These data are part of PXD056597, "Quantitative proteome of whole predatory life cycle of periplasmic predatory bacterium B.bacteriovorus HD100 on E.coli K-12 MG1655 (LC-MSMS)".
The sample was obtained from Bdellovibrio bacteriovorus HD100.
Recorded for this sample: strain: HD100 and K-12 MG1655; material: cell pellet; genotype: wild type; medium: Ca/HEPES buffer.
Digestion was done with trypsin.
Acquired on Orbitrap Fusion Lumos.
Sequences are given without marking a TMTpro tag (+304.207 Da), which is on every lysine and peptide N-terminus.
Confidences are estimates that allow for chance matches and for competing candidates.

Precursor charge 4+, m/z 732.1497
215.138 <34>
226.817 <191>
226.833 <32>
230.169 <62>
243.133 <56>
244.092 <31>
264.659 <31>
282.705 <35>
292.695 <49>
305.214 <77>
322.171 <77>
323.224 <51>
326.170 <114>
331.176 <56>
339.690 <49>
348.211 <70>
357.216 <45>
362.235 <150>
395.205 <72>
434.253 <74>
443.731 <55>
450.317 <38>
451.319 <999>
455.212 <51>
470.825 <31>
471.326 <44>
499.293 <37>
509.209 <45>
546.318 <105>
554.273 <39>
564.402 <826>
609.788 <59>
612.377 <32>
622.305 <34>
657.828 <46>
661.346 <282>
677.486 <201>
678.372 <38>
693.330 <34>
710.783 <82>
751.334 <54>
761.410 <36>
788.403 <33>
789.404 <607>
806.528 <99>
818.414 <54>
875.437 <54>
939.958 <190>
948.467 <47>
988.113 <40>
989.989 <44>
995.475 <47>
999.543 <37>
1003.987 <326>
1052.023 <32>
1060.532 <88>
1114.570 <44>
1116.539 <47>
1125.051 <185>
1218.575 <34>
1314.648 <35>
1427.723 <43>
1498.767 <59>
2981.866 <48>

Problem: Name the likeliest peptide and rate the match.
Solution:
  GPSDQPLDEALAHNEQLEILK: 99%

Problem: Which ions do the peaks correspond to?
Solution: int LE-CO at 215.138 | int LE at 243.133 | int DQ at 244.092 | y2²⁺ at 282.705 | intact tag at 305.214 | int PLD at 326.170 | b1 at 362.235 | y1 at 451.319 | int PLDE at 455.212 | int HNEQ at 509.209 | b3 at 546.318 | y2 at 564.402 | b4 at 661.346 | y3 at 677.486 | a5 at 761.410 | b5 at 789.404 | y4 at 806.528 | b13²⁺ at 818.414 | b14²⁺ at 875.437 | b15²⁺ at 939.958 | b16-NH3²⁺ at 995.475 | b7 at 999.543 | b16²⁺ at 1003.987 | b17-NH3²⁺ at 1052.023 | b17²⁺ at 1060.532 | b8 at 1114.570 | b18-NH3²⁺ at 1116.539 | b18²⁺ at 1125.051 | b10 at 1314.648 | b11 at 1427.723 | b12 at 1498.767

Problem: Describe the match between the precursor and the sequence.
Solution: The deviation from the calculated m/z of 732.1508 is -1.5 ppm.

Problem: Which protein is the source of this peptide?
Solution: RNA polymerase sigma factor (rp32, Q6MI57), residues 288 to 308.

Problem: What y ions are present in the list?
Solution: y1, y2, y3 and y4.

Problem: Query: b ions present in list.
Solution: b1, b3, b4, b5, b7, b8, b10, b11, b12, b13, b14, b15, b16, b17 and b18.